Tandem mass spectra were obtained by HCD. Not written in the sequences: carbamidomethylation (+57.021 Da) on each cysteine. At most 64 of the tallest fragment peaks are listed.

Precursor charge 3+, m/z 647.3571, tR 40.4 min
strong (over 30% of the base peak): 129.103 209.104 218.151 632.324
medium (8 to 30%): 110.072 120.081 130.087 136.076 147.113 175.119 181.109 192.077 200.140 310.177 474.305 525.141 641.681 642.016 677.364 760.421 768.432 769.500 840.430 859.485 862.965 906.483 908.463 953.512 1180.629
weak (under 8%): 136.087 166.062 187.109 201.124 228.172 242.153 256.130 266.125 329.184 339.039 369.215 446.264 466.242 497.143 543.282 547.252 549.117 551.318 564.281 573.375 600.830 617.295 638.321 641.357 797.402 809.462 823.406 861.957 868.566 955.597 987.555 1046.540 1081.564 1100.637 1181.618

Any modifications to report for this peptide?
No, there is none to report.

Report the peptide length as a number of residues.
The peptide is 17 residues long.

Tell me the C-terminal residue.
K (lysine).

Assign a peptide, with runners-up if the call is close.
KSSNFLYLQVKGEVEAK
Confidence in the match: 99%

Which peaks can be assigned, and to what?
147.113 y1; 218.151 y2; 446.264 y4; 632.324 y6; 760.421 y7; 859.485 y8; 987.555 y9; 1100.637 y10; 862.965 y15(2+); 906.483 y16(2+); 209.104 b4(2+); 564.281 b5; 677.364 b6; 840.430 b7; 953.512 b8; 1081.564 b9; 1180.629 b10; 861.957 b15(2+); 129.103 y1-H2O; 130.087 y1-NH3; 200.140 y2-H2O; 201.124 y2-NH3; 329.184 y3-H2O; 547.252 b5-NH3; 823.406 b7-NH3; 641.357 precursor-H2O(3+); 641.681 precursor-NH3(3+); 228.172 VK internal; 242.153 LQ internal; 120.081 immonium F; 136.076 immonium Y; 642.016 precursor-NH3(3+) iso1

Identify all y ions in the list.
y1, y2, y4, y6, y7, y8, y9, y10, y15 and y16.

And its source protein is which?
Protein HTATIP2 (HTATIP2, Q9BUP3), residues 137 to 153.